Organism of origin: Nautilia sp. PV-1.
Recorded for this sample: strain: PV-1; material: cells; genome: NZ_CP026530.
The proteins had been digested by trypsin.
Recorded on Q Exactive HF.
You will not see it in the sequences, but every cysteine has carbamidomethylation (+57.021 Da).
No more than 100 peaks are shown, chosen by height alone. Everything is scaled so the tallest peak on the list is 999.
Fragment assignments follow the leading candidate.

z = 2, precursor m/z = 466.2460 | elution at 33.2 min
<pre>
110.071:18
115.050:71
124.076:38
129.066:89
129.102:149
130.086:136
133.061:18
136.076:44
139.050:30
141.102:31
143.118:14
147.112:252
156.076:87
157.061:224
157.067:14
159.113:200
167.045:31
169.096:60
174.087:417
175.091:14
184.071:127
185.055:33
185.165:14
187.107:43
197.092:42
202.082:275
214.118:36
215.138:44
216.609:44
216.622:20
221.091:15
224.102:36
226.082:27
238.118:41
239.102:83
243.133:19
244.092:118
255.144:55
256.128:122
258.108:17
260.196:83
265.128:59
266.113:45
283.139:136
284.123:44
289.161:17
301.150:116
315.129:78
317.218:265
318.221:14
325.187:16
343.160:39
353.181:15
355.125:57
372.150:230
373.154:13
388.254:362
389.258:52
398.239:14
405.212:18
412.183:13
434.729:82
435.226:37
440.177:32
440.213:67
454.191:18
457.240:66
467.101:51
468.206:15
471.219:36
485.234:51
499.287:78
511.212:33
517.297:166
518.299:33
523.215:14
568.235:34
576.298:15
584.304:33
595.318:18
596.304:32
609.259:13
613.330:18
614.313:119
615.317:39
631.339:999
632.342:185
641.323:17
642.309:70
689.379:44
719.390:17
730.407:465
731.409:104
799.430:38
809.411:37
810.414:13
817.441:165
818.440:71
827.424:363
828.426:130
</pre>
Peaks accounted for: 147.11 y1, 260.20 y2, 317.22 y3, 388.25 y4, 517.30 y5, 631.34 y6, 730.41 y7, 817.44 y8, 202.08 b2, 301.15 b3, 129.10 y1-18, 130.09 y1-17, 499.29 y5-18, 613.33 y6-18, 614.31 y6-17, 799.43 y8-18, 184.07 b2-18, 185.06 b2-17, 283.14 b3-18, 284.12 b3-17, 174.09 a2, 457.24 p-18^2+, 129.07 int. AG, 159.11 int. SV-28, 169.10 int. SV-18, 187.11 int. SV, 214.12 int. VN, 226.08 int. NE-18, 244.09 int. NE, 258.11 int. EAG, 315.13 int. NEA, 343.16 int. VNE, 372.15 int. NEAG, 175.09 a2 M+1, 318.22 y3 M+1, 373.15 int. NEAG M+1, 389.26 y4 M+1, 518.30 y5 M+1, 615.32 y6-17 M+1, 632.34 y6 M+1, 731.41 y7 M+1, 818.44 y8 M+1
Sequences that fit:
1. NSVNEAGIK | 99%
Mods: none | Chemical formula: C38H66N12O15 | Theoretical neutral mass: 930.4771 Da | Mass error: +0.4 ppm | Share of listed intensity explained: 69% | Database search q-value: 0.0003 | Protein: DUF505 domain-containing protein (NAMH_1115, B9LA53) | Observed mass: 930.477 Da